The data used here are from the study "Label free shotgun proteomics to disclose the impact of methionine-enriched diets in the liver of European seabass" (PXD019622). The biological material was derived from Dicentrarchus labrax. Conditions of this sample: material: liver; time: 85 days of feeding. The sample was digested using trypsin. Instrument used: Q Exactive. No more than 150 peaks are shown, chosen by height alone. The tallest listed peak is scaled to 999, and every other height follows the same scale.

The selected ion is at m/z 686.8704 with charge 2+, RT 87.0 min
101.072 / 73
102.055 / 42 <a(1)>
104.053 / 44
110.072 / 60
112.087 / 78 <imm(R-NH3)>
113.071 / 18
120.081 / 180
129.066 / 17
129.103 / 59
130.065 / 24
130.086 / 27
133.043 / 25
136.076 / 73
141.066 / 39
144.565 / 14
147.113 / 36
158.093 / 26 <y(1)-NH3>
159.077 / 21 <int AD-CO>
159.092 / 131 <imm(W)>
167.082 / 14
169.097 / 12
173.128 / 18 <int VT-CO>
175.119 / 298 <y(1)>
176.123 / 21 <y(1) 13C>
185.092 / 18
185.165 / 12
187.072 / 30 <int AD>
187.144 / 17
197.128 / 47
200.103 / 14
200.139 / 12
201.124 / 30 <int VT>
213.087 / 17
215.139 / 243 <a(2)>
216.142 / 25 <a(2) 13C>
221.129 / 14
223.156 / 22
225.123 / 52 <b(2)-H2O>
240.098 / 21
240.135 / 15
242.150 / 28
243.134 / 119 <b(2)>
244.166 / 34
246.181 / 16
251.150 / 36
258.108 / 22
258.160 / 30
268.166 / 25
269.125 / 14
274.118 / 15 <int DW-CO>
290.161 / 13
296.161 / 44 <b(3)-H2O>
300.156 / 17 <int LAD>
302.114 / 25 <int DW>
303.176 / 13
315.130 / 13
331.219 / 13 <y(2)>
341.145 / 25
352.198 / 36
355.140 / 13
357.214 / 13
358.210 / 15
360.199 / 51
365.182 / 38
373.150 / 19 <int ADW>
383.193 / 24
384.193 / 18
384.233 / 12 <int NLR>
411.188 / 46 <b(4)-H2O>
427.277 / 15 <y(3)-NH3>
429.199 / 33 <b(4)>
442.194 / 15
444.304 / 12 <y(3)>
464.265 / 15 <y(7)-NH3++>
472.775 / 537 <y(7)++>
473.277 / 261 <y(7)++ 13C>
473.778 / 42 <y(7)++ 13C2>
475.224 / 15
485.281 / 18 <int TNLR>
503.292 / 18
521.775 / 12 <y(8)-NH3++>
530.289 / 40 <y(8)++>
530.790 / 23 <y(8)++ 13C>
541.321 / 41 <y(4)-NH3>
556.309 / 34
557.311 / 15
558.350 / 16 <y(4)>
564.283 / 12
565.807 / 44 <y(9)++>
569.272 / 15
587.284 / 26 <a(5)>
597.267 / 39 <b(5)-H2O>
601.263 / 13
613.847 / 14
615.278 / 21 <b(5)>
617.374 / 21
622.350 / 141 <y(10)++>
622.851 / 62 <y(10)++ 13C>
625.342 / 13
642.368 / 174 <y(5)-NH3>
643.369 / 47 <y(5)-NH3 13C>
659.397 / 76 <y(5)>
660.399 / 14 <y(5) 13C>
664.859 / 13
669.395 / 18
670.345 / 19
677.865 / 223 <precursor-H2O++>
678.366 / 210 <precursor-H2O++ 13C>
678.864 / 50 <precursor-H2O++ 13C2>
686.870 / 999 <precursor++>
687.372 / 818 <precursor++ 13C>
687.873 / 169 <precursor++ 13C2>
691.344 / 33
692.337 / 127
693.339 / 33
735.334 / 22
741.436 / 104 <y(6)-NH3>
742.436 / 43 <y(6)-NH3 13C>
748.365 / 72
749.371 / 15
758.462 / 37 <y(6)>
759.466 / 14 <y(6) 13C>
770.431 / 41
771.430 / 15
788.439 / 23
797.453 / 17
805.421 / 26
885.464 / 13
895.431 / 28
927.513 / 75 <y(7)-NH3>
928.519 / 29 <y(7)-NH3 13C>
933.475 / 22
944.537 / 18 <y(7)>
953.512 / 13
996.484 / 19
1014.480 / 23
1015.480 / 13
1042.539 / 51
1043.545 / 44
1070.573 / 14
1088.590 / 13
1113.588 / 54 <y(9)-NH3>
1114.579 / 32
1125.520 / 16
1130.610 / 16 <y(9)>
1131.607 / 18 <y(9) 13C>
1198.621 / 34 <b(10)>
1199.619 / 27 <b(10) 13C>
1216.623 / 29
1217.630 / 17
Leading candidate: ELADWVTNLRR
Est. probability: 0.99
Molecular formula: C60H97N19O18; Calculated monoisotopic mass: 1371.7259 Da; Mass error: +0.3 ppm; Intensity explained: 71%; Bond coverage: 10 of 10; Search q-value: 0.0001; From protein: Ferritin (LOC127351862, A0A8C4I394); Residues: 145-155; Protein's organism: Dicentrarchus labrax; Neutral mass: 1371.726 Da; Stretches of unproven order: none